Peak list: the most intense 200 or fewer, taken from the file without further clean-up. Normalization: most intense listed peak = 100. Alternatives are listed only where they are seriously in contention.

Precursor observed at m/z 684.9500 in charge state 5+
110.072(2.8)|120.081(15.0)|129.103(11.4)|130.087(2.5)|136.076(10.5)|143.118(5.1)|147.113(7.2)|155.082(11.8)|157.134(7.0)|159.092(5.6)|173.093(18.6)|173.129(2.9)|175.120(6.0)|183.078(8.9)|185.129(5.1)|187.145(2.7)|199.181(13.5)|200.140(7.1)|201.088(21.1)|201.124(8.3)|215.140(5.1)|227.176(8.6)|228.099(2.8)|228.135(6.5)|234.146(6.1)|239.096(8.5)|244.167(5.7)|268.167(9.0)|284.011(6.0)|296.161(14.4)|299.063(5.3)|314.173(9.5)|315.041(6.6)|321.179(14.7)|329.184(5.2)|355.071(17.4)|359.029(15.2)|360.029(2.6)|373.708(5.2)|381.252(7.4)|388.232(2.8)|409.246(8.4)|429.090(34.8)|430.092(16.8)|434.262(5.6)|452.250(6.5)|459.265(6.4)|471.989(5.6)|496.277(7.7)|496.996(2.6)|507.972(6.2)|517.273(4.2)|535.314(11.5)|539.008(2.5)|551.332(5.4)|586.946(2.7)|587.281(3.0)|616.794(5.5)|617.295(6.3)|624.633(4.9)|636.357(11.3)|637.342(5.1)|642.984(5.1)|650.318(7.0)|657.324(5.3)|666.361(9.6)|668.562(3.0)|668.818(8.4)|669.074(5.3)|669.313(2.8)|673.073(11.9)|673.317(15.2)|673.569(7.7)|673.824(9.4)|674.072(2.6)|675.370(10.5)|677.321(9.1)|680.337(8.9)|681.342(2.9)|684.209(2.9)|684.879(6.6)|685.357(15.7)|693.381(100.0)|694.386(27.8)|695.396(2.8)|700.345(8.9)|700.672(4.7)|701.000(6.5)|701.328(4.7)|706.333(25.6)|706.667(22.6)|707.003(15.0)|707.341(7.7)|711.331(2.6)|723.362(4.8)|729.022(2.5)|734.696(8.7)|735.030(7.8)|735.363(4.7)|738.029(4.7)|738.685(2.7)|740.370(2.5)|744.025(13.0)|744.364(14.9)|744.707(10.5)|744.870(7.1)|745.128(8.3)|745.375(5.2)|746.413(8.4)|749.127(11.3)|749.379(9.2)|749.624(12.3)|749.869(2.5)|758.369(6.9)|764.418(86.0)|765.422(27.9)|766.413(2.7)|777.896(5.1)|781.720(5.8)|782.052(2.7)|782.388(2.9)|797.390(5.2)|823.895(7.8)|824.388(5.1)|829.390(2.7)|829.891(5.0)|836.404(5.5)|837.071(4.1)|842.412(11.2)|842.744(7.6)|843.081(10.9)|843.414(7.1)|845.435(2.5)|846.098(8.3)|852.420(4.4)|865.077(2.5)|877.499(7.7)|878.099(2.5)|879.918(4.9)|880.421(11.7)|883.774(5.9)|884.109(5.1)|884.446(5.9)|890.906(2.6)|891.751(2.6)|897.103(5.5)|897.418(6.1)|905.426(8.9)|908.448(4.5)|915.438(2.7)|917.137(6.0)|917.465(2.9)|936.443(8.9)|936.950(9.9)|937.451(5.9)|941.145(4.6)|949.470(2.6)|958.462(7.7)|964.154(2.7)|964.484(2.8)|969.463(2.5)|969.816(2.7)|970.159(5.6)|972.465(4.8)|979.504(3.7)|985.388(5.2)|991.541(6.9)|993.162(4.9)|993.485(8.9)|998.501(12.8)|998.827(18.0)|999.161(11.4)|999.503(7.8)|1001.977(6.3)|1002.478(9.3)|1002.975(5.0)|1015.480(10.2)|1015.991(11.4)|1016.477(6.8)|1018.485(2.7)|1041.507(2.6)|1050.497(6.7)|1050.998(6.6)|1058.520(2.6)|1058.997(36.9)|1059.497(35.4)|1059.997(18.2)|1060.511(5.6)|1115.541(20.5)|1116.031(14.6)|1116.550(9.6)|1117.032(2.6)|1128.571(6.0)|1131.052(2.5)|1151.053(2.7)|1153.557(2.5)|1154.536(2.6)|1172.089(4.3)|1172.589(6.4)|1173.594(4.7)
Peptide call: EALLSSAVDHGSDEVKFRQDLMNIAGTTLSSK picked at isotope +1 (65%); or EALLSSAVDHGSDEVKFRQ(deam)DLMNIAGTTLSSK (15%); or EALLSSAVDHGSDEVKFRQDLMN(deam)IAGTTLSSK (5%)
Organism: Homo sapiens
Explained peaks, assuming the first: 147.113 = y1 | 234.146 = y2 | 321.179 = y3 | 434.262 = y4 | 535.314 = y5 | 636.357 = y6 | 693.381 = y7 | 764.418 = y8 | 877.499 = y9 | 991.541 = y10 | 496.277 = y10++ | 637.342 = y17+++ | 845.435 = y23+++ | 883.774 = y24+++ | 998.501 = y28+++ | 201.088 = b2 | 314.173 = b3 | 706.333 = b14++ | 729.022 = b20+++ | 129.103 = y1-H2O | 130.087 = y1-NH3 | 675.370 = y7-H2O | 746.413 = y8-H2O | 373.708 = y8-H2O++ | 183.078 = b2-H2O | 296.161 = b3-H2O | 409.246 = b4-H2O | 173.093 = a2 | 110.072 = H immonium | 120.081 = F immonium | 694.386 = y7 13C | 765.422 = y8 13C | 884.109 = y24+++ 13C | 884.446 = y24+++ 13C2 | 998.827 = y28+++ 13C | 999.161 = y28+++ 13C2 | 999.503 = y28+++ 13C3

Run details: The sample derives from Homo sapiens. The proteins were cleaved with trypsin. These are HCD spectra.